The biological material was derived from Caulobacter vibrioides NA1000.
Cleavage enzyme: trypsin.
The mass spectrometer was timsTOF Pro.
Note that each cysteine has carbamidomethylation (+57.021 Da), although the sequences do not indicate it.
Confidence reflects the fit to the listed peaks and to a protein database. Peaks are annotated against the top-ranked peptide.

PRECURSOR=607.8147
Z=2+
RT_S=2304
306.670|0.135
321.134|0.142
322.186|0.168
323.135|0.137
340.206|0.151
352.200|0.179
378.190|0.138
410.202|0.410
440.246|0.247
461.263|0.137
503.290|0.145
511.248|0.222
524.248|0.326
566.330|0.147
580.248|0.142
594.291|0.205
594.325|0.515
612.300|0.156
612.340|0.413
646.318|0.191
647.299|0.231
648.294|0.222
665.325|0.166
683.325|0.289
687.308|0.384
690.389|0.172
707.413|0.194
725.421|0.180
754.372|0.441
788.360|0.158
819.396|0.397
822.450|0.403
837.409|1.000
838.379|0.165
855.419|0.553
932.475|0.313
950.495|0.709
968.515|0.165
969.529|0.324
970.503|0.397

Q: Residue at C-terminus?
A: E (glutamate).

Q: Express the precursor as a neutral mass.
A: It is 1213.615 Da, since (m/z − 1.00728) × 2 gives that value.

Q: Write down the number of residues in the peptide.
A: Residue count: 12.

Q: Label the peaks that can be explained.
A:
- y4, 461.263
- b5, 511.248
- b6 +T, 612.300
- b7 +A, 683.325
- b8 +A, 754.372
- b9 +T, 855.419
- b10 +L, 968.515
- b3-H2O, 323.135
- b6-H2O, 594.291
- b7-H2O, 665.325
- b9-H2O, 837.409
- b9-NH3, 838.379
- b10-H2O, 950.495
- int PGLTA, 440.246

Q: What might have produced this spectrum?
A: ENPGLTAATLVE, confident

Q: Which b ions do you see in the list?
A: b5, b6, b7, b8, b9 and b10.

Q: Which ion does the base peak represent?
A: The peak at m/z 837.409 belongs to b9-H2O, i.e. the first 9 residues (ENPGLTAAT), charge 1+ after loss of water.